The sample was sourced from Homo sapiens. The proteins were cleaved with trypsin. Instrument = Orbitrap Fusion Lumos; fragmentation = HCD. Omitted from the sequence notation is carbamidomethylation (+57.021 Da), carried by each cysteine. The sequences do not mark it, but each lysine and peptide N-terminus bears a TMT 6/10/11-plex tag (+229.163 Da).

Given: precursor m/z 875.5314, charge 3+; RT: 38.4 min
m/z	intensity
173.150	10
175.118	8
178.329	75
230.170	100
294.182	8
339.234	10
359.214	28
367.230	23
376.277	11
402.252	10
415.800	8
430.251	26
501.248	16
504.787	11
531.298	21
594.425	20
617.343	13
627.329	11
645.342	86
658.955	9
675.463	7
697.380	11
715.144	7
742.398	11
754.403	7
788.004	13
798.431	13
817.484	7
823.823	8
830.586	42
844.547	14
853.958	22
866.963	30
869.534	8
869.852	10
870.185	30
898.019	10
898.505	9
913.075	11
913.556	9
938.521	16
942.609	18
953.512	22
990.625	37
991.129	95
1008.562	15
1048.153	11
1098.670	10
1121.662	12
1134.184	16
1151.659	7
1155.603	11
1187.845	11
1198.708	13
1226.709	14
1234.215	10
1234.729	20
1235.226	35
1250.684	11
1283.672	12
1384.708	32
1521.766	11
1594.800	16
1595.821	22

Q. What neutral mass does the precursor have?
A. Neutral mass: 2623.572 Da; formula: (m/z − 1.00728) × 3.

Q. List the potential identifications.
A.
* EATNPPVIQEEKPKK (very high, 99%)

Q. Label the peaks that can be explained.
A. {"230.17": "tag ion", "645.34": "b_4", "830.59": "y_3", "990.63": "y_11++", "359.21": "b_1", "430.25": "b_2", "531.30": "b_3", "594.43": "y_4++", "938.52": "b_7", "617.34": "a_4", "376.28": "y_1", "627.33": "b_4-H2O", "742.40": "b_5", "1187.85": "y_4", "898.02": "b_12++", "402.25": "a_2", "869.85": "precursor-NH3+++", "658.96": "y_5++", "415.80": "y_3++", "869.53": "precursor-H2O+++", "294.18": "int. PPV"}

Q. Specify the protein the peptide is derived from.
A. Protein disulfide-isomerase A3 (PDIA3, P30101), residues 483 to 497.

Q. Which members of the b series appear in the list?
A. b1, b2, b3, b4, b5, b7 and b12.

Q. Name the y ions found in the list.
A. y1, y3, y4, y5 and y11.

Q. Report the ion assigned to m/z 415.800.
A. Ion y_3++ is the peak at m/z 415.800: the last 3 residues (PKK), charge 2+.